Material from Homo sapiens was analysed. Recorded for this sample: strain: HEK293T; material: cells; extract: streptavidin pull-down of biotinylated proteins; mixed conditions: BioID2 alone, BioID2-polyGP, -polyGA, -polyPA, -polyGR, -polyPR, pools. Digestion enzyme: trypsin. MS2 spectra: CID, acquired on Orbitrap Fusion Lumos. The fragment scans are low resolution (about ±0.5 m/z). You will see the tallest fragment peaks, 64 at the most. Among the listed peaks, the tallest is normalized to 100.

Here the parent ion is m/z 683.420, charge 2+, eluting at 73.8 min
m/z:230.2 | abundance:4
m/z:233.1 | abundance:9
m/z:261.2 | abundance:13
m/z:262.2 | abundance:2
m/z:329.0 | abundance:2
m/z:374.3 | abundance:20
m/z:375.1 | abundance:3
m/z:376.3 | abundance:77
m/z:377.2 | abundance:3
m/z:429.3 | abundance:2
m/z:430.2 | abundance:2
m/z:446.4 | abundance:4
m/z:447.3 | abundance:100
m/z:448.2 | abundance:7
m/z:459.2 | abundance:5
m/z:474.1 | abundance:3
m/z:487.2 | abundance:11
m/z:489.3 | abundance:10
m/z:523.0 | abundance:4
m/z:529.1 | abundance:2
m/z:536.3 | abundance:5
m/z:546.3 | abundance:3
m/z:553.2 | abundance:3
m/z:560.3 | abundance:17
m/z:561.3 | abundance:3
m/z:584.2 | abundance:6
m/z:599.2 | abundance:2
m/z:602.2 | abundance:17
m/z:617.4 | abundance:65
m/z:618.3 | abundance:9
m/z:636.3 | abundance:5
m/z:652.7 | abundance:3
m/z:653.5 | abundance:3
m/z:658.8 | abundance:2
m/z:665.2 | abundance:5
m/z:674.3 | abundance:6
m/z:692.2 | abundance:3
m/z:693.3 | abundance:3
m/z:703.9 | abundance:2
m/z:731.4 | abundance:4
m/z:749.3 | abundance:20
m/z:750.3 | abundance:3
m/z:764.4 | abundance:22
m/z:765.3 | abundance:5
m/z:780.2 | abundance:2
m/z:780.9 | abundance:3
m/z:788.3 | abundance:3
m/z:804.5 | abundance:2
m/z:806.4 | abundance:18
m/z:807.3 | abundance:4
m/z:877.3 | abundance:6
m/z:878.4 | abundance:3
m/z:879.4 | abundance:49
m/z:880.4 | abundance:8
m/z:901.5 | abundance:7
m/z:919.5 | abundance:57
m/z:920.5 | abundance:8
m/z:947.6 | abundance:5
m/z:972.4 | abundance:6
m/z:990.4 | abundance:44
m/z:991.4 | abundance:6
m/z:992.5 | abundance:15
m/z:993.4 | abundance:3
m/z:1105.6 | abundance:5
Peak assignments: 376.3 (y1 +K[TMT6plex]) | 447.3 (y2 +A) | 560.3 (y3 +L) | 617.4 (y4 +G) | 764.4 (y5 +F) | 879.4 (y6 +D) | 992.5 (y7 +I) | 1105.6 (y8 +L) | 261.2 (b2 +LF) | 374.3 (b3 +L) | 487.2 (b4 +I) | 602.2 (b5 +D) | 749.3 (b6 +F) | 806.4 (b7 +G) | 919.5 (b8 +L) | 990.4 (b9 +A) | 429.3 (y2-H2O) | 430.2 (y2-NH3) | 584.2 (b5-H2O) | 731.4 (b6-H2O) | 788.3 (b7-H2O) | 901.5 (b8-H2O) | 972.4 (b9-H2O) | 233.1 (a2) | 459.2 (a4) | 674.3 (parent-H2O++) | 375.1 (b3 isotope) | 377.2 (y1 isotope) | 448.2 (y2 isotope) | 561.3 (y3 isotope) | 618.3 (y4 isotope) | 750.3 (b6 isotope) | 765.3 (y5 isotope) | 807.3 (b7 isotope) | 880.4 (y6 isotope) | 920.5 (b8 isotope) | 991.4 (b9 isotope) | 993.4 (y7 isotope)
Top candidate: LFLIDFGLAK[TMT6plex], 0.99
Modified residues: a TMT 6/10/11-plex tag on K10
Chemical formula: C65[13C]4H109N12[15N]O15
Calculated monoisotopic mass: 1364.8271 Da
Matched intensity: 88%
Measured neutral mass: 1364.825 Da
Order not shown by the fragments: L1-F2